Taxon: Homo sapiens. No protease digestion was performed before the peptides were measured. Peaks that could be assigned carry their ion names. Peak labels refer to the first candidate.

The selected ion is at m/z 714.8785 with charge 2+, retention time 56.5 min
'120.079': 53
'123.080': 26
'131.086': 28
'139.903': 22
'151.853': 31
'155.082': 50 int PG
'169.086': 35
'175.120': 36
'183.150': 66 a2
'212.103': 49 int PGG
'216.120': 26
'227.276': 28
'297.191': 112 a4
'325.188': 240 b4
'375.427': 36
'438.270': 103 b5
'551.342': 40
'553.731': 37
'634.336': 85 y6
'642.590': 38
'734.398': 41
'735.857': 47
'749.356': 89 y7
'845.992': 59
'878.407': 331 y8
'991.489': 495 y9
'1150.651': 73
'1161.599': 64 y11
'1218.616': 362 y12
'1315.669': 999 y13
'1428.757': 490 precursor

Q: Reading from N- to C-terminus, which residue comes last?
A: G, glycine.

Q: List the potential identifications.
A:
1. IPGGIIEDSCVLRG (confidence 99%)